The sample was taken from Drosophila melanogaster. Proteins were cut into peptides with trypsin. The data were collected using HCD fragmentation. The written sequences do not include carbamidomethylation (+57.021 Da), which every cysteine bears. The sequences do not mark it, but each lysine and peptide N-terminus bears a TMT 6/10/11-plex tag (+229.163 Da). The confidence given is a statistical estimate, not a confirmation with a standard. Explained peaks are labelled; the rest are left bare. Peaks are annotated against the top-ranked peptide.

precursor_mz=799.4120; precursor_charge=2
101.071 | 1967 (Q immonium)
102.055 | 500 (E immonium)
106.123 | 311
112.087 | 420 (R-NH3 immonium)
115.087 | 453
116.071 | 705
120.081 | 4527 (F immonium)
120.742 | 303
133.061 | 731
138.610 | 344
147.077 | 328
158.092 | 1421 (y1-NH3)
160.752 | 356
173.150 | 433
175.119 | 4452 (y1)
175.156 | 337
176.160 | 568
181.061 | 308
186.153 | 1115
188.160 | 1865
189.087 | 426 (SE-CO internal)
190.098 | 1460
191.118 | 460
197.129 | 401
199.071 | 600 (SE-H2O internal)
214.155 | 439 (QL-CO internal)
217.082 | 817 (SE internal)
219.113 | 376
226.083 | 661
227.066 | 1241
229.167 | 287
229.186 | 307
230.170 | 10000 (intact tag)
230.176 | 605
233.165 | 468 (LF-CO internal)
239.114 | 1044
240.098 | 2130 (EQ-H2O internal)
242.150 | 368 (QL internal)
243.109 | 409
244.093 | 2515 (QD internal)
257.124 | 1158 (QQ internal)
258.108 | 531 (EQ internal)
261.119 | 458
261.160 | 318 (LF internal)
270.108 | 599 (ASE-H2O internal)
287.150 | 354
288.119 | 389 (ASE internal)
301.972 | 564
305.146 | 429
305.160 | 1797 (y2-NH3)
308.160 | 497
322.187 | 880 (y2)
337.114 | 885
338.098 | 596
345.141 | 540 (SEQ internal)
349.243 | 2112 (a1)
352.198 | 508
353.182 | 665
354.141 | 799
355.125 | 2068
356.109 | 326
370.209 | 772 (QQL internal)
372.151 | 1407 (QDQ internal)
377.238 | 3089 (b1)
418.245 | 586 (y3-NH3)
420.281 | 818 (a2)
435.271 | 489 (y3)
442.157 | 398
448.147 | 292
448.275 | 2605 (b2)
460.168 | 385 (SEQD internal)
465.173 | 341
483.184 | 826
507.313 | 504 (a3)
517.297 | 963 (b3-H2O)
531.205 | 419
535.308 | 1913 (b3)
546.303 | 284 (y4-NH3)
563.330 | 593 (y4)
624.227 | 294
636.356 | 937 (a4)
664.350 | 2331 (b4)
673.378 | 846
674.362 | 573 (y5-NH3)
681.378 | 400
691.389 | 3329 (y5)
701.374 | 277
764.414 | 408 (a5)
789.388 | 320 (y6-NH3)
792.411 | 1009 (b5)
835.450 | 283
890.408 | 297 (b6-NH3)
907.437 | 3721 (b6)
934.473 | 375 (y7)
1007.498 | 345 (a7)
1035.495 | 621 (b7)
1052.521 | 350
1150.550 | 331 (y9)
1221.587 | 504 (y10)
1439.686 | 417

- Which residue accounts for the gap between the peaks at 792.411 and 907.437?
  Spacing 115.026 -> aspartate (D), residue mass 115.027.

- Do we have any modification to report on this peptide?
  The answer is no.

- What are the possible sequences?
  FASEQDQQLFR (99%)

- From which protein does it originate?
  Probable histone-arginine methyltransferase CARMER (Art4, Q9VH48), residues 107 to 117.

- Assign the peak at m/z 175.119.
  For m/z 175.119, the assignment is y1: the last residue (R), charge 1+.